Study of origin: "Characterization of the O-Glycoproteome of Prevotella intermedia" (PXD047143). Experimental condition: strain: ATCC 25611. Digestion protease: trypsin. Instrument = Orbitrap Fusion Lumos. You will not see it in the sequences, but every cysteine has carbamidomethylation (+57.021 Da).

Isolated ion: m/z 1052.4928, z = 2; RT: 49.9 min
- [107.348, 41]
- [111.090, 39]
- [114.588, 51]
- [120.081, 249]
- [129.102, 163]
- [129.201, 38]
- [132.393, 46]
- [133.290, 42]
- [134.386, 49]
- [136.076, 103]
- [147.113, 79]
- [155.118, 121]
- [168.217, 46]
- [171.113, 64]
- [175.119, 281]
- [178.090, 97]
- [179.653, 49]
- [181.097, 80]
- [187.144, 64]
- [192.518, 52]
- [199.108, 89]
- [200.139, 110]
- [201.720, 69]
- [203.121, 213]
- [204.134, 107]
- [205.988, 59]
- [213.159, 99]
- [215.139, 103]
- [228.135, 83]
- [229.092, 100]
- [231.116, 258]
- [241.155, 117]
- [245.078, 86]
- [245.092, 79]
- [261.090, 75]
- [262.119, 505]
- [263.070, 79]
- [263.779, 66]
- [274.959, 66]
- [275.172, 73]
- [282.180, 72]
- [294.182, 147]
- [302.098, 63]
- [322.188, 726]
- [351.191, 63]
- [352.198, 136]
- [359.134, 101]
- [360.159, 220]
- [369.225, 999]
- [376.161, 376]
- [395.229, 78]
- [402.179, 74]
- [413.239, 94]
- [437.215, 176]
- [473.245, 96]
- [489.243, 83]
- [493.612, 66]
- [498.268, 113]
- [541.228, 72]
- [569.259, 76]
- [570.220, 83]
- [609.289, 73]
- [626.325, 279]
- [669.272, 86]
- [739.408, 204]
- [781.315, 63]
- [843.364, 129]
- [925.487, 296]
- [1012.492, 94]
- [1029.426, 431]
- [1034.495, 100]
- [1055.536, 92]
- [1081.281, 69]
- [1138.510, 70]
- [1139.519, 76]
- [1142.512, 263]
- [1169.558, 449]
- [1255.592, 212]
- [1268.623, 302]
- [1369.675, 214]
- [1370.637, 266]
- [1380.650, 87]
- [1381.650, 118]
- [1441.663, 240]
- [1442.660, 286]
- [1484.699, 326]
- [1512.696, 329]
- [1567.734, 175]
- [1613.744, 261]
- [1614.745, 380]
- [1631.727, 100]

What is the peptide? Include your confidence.
VMELM(ox)DTVDEWIQEPPR (99%)

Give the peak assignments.
175.119  y1
203.121  a2
231.116  b2
352.198  y3-NH3
360.159  b3
369.225  y3
473.245  b4
498.268  y4
626.325  y5
739.408  y6
925.487  y7
1169.558  y9
1268.623  y10
1369.675  y11
1484.699  y12
1567.734  y13-CH4SO
1631.727  y13
Further peaks fit a co-eluting peptide: FNNITAADLLGEQYDDFR/2 at m/z 1051.50, with b2 262.119, y2 322.188, b3 376.161, y3 437.215, b4 489.243, y6 843.364, y8 1029.426, y9 1142.512, y10 1255.592, y12 1441.663, y13 1512.696, y14 1613.744